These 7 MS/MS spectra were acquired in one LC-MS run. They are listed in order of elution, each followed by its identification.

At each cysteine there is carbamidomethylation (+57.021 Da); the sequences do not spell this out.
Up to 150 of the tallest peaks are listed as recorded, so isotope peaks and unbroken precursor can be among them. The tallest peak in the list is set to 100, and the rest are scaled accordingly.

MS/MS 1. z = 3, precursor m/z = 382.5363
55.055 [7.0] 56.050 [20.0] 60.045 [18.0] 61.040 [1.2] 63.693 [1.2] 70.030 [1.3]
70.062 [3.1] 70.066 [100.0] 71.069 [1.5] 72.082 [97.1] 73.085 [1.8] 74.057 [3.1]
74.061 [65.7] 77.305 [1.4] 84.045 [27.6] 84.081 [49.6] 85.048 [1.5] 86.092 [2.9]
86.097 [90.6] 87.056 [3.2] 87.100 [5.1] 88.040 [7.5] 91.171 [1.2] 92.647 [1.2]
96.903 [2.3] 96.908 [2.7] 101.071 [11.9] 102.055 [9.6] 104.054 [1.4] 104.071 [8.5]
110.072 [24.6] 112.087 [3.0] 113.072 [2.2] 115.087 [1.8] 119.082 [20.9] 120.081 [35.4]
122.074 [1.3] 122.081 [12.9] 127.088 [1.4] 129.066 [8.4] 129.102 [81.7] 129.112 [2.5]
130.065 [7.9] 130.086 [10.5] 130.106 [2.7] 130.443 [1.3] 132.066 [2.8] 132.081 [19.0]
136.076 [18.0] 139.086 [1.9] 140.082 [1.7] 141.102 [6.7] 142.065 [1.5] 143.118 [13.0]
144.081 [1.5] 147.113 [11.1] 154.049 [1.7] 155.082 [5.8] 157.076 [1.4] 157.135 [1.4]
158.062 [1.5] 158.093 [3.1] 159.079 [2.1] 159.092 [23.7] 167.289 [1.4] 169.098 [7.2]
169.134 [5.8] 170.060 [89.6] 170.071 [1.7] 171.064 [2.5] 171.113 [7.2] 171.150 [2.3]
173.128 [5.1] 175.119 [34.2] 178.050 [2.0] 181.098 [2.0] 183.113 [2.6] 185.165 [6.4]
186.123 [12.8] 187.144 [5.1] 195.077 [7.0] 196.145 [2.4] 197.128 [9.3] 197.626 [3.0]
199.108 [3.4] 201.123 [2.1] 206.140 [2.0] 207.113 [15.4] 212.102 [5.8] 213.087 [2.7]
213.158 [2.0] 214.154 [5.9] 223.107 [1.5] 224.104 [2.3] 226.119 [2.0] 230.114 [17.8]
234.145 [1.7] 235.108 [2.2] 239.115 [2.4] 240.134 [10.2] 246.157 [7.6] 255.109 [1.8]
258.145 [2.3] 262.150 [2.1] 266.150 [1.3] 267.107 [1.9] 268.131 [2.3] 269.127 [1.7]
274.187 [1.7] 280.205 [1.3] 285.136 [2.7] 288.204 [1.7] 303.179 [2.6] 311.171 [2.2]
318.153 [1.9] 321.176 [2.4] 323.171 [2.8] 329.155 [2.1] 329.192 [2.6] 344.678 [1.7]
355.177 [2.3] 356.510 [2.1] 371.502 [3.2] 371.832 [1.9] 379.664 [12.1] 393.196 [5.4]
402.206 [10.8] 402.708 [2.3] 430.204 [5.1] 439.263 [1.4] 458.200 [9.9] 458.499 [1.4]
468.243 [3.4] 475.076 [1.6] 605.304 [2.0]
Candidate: TQIPTHFSSK
Confidence in the match: strong, 95%
Order taken from the database: T1-Q2, P4-T5
Explained peaks:
147.11	y1
74.06	y1++
234.15	y2
321.18	y3
468.24	y4
605.30	y5
402.21	y7++
230.11	b2
129.10	y1-H2O
130.09	y1-NH3
344.68	y6-H2O++
393.20	y7-H2O++
212.10	b2-H2O
213.09	b2-NH3
60.05	imm S
70.07	imm P
84.05	imm Q-NH3
84.08	imm K-NH3
86.10	imm L/I
101.07	imm Q
110.07	imm H
120.08	imm F
71.07	imm P isotope
85.05	imm Q-NH3 isotope
87.10	imm L/I isotope
402.71	y7++ isotope

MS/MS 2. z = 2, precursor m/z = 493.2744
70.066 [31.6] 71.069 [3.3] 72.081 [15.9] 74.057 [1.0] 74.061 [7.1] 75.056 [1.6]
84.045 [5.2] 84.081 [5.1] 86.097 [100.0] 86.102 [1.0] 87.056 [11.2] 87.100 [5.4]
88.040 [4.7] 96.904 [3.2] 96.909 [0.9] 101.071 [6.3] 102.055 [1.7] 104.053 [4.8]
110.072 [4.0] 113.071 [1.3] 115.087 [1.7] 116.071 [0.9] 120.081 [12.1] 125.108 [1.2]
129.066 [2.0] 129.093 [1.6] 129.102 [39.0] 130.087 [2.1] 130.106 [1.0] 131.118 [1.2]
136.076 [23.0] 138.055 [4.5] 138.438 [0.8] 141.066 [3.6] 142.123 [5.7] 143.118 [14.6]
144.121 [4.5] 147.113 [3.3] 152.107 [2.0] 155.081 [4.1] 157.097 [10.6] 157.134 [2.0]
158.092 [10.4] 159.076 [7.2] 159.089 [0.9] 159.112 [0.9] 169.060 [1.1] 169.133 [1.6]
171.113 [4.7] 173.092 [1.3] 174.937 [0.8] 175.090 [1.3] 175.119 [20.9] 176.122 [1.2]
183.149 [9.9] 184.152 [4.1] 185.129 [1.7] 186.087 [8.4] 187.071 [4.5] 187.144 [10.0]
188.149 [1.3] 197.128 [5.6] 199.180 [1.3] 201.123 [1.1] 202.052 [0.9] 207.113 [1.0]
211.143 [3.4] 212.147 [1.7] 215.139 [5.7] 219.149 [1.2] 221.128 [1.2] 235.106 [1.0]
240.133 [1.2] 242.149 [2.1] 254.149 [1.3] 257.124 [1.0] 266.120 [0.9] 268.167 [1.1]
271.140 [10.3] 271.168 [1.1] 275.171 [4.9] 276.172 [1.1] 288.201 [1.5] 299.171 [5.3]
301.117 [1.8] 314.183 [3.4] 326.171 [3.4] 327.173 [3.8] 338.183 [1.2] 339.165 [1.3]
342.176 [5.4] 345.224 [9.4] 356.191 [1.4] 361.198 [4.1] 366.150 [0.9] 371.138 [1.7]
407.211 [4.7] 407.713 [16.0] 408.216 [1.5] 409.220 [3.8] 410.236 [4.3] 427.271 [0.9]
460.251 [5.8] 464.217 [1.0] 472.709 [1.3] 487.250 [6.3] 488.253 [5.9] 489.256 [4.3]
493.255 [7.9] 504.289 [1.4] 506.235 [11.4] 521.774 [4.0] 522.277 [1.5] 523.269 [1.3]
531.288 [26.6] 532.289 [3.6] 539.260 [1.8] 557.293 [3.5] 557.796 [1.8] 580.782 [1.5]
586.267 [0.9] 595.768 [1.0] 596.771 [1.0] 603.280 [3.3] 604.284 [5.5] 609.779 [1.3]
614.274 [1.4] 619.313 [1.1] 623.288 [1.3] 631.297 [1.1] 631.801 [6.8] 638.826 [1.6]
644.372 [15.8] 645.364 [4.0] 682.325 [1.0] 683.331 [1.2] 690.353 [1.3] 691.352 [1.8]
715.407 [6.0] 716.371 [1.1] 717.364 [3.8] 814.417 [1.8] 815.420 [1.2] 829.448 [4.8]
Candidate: GVNALADAVR
Confidence in the match: very strong, 99%
Order taken from the database: G1-V2, A8-V9
Explained peaks:
175.12	y1
345.22	y3
460.25	y4
531.29	y5
644.37	y6
715.41	y7
829.45	y8
157.10	b2
271.14	b3
342.18	b4
158.09	y1-NH3
129.10	a2
314.18	a4
143.12	internal AV-CO
157.13	internal AL-CO
159.08	internal AD-CO
171.11	internal AV
185.13	internal AL
186.09	internal NA
187.07	internal AD
299.17	internal NAL
72.08	imm V
86.10	imm L/I
87.06	imm N
88.04	imm D
87.10	imm L/I isotope
130.11	a2 isotope
144.12	internal AV-CO isotope
176.12	y1 isotope
532.29	y5 isotope

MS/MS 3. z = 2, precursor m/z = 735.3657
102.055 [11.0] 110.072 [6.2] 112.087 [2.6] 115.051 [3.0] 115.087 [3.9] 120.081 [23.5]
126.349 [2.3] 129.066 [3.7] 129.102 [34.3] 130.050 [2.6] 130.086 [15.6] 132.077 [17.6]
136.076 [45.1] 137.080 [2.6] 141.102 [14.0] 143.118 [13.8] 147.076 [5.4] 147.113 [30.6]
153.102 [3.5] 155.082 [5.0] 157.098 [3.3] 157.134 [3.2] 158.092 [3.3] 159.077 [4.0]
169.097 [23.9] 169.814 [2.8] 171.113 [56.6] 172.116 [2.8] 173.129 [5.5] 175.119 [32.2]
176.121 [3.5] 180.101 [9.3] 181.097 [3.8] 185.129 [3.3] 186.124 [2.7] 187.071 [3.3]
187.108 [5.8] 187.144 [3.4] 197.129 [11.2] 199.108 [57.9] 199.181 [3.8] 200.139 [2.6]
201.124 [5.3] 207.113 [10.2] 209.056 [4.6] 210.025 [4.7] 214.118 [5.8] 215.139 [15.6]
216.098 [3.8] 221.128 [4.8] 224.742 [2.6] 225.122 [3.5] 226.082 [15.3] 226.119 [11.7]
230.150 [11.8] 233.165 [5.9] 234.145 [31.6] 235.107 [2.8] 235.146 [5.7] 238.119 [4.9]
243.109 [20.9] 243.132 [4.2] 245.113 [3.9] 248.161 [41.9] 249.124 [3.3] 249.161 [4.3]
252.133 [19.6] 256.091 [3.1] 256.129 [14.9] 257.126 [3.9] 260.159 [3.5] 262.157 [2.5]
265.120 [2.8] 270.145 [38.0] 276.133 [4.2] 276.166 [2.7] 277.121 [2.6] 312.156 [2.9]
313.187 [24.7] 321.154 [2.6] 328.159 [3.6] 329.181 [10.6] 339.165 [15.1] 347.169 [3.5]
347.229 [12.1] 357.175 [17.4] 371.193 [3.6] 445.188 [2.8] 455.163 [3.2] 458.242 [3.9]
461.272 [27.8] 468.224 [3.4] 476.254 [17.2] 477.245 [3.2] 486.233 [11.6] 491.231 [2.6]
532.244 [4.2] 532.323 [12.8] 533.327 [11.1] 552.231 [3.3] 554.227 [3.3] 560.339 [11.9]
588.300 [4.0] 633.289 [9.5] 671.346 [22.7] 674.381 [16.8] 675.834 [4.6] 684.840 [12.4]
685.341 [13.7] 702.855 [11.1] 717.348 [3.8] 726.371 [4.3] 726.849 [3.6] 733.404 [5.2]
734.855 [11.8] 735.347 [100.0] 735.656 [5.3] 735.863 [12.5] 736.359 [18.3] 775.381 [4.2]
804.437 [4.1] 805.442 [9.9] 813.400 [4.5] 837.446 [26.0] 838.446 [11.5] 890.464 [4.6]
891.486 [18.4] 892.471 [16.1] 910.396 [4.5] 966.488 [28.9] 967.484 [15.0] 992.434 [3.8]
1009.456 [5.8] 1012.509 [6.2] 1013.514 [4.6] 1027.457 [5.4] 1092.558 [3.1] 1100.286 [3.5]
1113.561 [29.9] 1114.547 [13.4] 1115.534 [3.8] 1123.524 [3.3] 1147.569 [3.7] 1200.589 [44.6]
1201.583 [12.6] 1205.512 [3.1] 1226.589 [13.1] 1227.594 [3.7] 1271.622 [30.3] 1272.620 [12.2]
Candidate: TPASFEYNVNVTK
Confidence in the match: very strong, 99%
Order taken from the database: none
Explained peaks:
147.11	y1
248.16	y2
347.23	y3
461.27	y4
560.34	y5
674.38	y6
837.45	y7
966.49	y8
1113.56	y9
1200.59	y10
1271.62	y11
684.84	y12++
199.11	b2
270.15	b3
357.18	b4
633.29	b6
910.40	b8
1009.46	b9
129.10	y1-H2O
130.09	y1-NH3
230.15	y2-H2O
329.18	y6-NH3++
675.83	y12-H2O++
181.10	b2-H2O
252.13	b3-H2O
339.17	b4-H2O
486.23	b5-H2O
992.43	b9-NH3
171.11	a2
726.85	precursor-NH3++
141.10	internal PA-CO
159.08	internal AS
169.10	internal PA
173.13	internal VT-CO
186.12	internal NV-CO
201.12	internal VT
207.11	internal SF-CO
214.12	internal NV
235.11	internal SF
238.12	internal PAS-H2O
256.13	internal PAS
313.19	internal VNV
328.16	internal NVN
532.24	internal PASFE
554.23	internal FEYN
102.06	imm E
120.08	imm F
136.08	imm Y
137.08	imm Y isotope
172.12	a2 isotope
685.34	y12++ isotope
838.45	y7 isotope
967.48	y8 isotope
1201.58	y10 isotope
1272.62	y11 isotope

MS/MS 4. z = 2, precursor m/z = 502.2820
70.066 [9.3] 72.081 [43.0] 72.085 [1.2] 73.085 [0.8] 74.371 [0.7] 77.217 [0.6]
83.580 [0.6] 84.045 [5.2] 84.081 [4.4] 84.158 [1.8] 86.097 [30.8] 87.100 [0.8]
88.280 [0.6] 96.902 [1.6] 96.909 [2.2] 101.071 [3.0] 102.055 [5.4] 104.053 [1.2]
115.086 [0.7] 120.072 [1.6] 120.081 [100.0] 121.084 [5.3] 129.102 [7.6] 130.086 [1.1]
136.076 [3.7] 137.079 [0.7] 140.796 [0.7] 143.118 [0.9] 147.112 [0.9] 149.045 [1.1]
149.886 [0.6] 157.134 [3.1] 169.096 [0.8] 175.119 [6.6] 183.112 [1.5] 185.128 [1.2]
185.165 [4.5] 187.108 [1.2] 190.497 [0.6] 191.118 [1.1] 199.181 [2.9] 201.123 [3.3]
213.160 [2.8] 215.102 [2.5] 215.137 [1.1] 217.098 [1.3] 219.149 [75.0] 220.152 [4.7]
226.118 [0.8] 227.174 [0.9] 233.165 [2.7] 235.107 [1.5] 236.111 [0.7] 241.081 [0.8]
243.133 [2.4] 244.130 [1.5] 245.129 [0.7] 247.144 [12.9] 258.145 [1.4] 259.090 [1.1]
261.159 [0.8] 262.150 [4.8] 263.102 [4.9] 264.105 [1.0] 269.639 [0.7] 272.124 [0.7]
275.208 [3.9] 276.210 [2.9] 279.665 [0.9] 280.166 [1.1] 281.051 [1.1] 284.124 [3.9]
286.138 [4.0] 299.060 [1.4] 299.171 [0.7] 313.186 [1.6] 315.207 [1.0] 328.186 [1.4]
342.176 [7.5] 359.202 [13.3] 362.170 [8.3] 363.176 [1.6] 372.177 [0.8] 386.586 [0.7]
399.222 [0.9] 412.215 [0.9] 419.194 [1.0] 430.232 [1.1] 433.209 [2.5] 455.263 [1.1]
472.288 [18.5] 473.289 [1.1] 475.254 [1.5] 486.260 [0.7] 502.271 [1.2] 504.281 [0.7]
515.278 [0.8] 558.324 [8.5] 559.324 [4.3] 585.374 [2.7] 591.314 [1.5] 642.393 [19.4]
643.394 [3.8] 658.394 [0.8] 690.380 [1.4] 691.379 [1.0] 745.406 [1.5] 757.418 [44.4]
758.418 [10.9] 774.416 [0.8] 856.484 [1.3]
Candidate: FVDGILPSR
Confidence in the match: very strong, 99%
Order taken from the database: none
Explained peaks:
175.12	y1
262.15	y2
359.20	y3
472.29	y4
585.37	y5
642.39	y6
757.42	y7
856.48	y8
247.14	b2
362.17	b3
419.19	b4
342.18	y3-NH3
455.26	y4-NH3
313.19	y6-NH3++
219.15	a2
187.11	internal VD-CO
199.18	internal IL-CO
215.10	internal VD
227.17	internal IL
272.12	internal VDG
286.14	internal DGI
399.22	internal DGIL
70.07	imm P
72.08	imm V
86.10	imm L/I
120.08	imm F
73.09	imm V isotope
87.10	imm L/I isotope
121.08	imm F isotope
220.15	a2 isotope
363.18	b3 isotope
473.29	y4 isotope
643.39	y6 isotope
758.42	y7 isotope

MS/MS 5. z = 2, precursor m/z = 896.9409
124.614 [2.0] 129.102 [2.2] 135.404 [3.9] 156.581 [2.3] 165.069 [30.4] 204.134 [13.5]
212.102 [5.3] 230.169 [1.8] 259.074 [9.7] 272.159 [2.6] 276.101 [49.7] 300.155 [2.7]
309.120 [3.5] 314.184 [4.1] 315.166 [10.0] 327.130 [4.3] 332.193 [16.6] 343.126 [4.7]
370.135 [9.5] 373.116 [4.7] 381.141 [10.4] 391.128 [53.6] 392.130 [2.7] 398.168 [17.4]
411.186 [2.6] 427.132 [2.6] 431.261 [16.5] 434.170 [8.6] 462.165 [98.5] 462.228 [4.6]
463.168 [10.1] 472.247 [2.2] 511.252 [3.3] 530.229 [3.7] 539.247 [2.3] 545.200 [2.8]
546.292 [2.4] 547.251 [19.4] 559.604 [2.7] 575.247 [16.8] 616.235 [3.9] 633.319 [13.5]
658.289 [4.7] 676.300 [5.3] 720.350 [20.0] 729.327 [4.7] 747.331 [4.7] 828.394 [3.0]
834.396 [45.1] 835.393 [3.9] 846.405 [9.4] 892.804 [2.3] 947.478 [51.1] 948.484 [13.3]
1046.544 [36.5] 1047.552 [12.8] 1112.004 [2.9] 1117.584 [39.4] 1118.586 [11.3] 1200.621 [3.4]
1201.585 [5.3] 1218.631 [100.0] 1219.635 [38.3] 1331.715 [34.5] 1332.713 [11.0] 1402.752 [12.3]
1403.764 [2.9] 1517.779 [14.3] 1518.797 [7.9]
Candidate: M[Oxidation]QDAITAVINSSDVQGK
Confidence in the match: very strong, 99%
Order taken from the database: M1-Q2, G16-K17
Explained peaks:
204.13	y2
332.19	y3
431.26	y4
546.29	y5
633.32	y6
720.35	y7
834.40	y8
947.48	y9
1046.54	y10
1117.58	y11
1218.63	y12
1331.72	y13
1402.75	y14
1517.78	y15
276.10	b2
391.13	b3
462.17	b4
575.25	b5
676.30	b6
747.33	b7
846.41	b8
129.10	y1-H2O
314.18	y3-H2O
315.17	y3-NH3
1200.62	y12-H2O
212.10	b2-CH4SO
259.07	b2-NH3
327.13	b3-CH4SO
373.12	b3-H2O
398.17	b4-CH4SO
511.25	b5-CH4SO
658.29	b6-H2O
729.33	b7-H2O
828.39	b8-H2O
434.17	a4
547.25	a5
272.16	internal TAV
300.16	internal DAI
392.13	b3 isotope
463.17	b4 isotope
835.39	y8 isotope
948.48	y9 isotope
1047.55	y10 isotope
1118.59	y11 isotope
1219.64	y12 isotope
1332.71	y13 isotope
1403.76	y14 isotope

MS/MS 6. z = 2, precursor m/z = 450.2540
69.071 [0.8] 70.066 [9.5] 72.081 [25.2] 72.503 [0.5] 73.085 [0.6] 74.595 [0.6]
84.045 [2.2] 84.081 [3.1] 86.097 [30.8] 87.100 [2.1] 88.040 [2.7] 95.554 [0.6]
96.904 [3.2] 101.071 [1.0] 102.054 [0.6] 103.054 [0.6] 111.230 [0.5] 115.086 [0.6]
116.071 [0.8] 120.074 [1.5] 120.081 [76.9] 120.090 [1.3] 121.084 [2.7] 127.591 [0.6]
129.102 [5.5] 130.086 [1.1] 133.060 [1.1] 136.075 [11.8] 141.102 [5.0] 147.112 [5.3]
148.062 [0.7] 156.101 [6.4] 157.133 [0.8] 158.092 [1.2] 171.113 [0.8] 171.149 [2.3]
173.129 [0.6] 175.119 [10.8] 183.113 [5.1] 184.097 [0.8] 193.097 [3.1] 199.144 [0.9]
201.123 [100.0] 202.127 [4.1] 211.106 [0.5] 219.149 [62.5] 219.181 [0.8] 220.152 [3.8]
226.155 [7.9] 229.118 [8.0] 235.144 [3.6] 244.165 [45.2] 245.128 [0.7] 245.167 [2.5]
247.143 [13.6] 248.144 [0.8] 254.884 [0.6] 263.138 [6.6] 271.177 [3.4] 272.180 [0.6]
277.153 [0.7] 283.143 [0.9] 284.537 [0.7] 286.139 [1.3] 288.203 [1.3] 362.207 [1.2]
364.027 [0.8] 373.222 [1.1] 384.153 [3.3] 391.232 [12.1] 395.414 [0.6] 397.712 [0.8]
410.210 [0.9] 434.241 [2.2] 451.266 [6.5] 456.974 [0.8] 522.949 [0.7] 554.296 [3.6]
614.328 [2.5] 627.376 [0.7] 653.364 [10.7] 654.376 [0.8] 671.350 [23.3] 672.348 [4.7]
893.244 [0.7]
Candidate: FVVYFPK
Confidence in the match: very strong, 99%
Order taken from the database: F1-V2
Explained peaks:
147.11	y1
244.17	y2
391.23	y3
554.30	y4
653.36	y5
247.14	b2
129.10	y1-H2O
130.09	y1-NH3
226.16	y2-H2O
373.22	y3-H2O
219.15	a2
171.15	internal VV-CO
199.14	internal VV
235.14	internal VY-CO
245.13	internal FP
263.14	internal VY
362.21	internal VVY
70.07	imm P
72.08	imm V
84.08	imm K-NH3
120.08	imm F
136.08	imm Y
73.09	imm V isotope
121.08	imm F isotope
220.15	a2 isotope
245.17	y2 isotope
248.14	b2 isotope

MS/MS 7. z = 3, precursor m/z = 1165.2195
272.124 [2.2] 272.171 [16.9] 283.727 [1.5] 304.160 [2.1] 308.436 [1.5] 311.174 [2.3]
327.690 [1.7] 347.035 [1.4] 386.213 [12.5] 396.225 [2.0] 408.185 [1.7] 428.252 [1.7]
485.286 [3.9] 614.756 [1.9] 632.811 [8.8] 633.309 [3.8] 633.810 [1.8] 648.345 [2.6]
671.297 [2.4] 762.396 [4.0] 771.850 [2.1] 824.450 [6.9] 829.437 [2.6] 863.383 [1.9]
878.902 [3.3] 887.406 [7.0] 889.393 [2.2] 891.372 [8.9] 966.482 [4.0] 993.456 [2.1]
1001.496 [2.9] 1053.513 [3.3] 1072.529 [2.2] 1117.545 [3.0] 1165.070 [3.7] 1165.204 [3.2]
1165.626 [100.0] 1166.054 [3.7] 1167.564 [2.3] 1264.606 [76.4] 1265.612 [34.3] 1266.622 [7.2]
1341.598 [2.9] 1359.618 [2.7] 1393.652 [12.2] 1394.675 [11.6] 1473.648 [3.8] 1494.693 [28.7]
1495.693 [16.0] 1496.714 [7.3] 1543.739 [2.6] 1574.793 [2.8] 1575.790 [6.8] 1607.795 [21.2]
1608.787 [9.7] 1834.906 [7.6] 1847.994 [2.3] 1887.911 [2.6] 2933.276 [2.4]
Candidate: AAEYM[Oxidation]THAPNGSINSVGGIITEPNSGFNYVNPR
Confidence in the match: very strong, 98%
Order taken from the database: A1-E3, Y4-A8, P9-I13, S15-V16, G26-F27, P32-R33
Explained peaks:
272.17	y2
386.21	y3
485.29	y4
648.35	y5
762.40	y6
966.48	y8
1053.51	y9
1167.56	y10
1264.61	y11
632.81	y11++
1393.65	y12
1494.69	y13
1607.80	y14
1834.91	y17
272.12	b3
891.37	b8
1359.62	b13
1473.65	b14
887.41	b18++
614.76	b12-H2O++
1341.60	b13-H2O
671.30	b13-H2O++
771.85	b15-H2O++
878.90	b18-NH3++
311.17	internal VNP
633.31	y11++ isotope
633.81	y11++ 2nd isotope
1265.61	y11 isotope
1266.62	y11 2nd isotope
1495.69	y13 isotope
1608.79	y14 isotope

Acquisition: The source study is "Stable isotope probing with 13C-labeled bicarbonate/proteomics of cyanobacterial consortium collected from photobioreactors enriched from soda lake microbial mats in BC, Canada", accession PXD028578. The sample was sourced from Phormidium sp. OSCR. Recorded for this sample: material: cell pellet; treatment: 13C-bicarbonate (2% 13C); setting: stirred photobioreactor, 16:8 h light:dark. The digest was prepared with trypsin. Instrument: Q Exactive; fragmentation: HCD.